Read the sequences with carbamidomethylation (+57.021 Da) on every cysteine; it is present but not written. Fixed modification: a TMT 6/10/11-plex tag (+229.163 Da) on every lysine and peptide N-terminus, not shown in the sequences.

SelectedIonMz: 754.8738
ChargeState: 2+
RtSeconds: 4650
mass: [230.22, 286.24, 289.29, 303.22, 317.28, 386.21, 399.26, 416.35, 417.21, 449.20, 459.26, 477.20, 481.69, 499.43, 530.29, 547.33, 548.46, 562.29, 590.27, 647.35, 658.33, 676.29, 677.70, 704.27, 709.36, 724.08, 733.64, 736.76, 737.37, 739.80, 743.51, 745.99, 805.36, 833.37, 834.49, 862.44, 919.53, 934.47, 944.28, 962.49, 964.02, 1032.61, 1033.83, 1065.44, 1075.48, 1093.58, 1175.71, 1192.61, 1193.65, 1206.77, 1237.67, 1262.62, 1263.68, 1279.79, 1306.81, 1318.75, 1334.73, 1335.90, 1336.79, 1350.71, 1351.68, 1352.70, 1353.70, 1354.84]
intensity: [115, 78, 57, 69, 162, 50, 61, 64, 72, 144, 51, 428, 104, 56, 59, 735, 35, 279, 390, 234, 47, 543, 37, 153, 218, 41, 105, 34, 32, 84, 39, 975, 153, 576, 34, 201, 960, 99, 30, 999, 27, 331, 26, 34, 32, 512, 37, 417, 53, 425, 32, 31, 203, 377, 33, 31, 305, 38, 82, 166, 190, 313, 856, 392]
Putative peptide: SCIGGEEMLGAR, 99%
Formula: C58[13C]4H106N17[15N]O21S2
Calculated mass: 1507.7326 Da
Precursor mass error: +0.3 ppm
Matched intensity: 73%
Backbone bonds with an ion: 11 of 11
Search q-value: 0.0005
Protein: Acetyl-CoA synthetase (PAPYR_6378, A0ABQ8UIG0)
Location: 413-424
Species: Paratrimastix pyriformis
Observed mass: 1507.733 Da
Termini: one end was not made by the enzyme
Residues whose order the peaks leave open: none
What each peak is:
303.22 → y3 +GAR
416.35 → y4 +L
547.33 → y5 +M
676.29 → y6 +E
805.36 → y7 +E
862.44 → y8 +G
919.53 → y9 +G
1032.61 → y10 +I
1192.61 → y11 +C
317.28 → b1 +S
477.20 → b2 +C
590.27 → b3 +I
647.35 → b4 +G
704.27 → b5 +G
833.37 → b6 +E
962.49 → b7 +E
1093.58 → b8 +M
1206.77 → b9 +L
1263.68 → b10 +G
1334.73 → b11 +A
286.24 → y3-17
399.26 → y4-17
530.29 → y5-17
658.33 → y6-18
1175.71 → y11-17
459.26 → b2-18
1075.48 → b8-18
289.29 → a1
449.20 → a2
562.29 → a3
934.47 → a7
745.99 → precursor-18^2+
548.46 → y5 isotope
834.49 → b6 isotope
1193.65 → y11 isotope
1335.90 → b11 isotope

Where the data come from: The sample derives from Paratrimastix pyriformis. Sample details: material: cells; tmt channels: differential centrifugation subcellular fractions (LOPIT). The protease here was trypsin. Spectra from Orbitrap Fusion, fragmentation method CID. Fragment masses are of low resolution, good to about 0.5 m/z.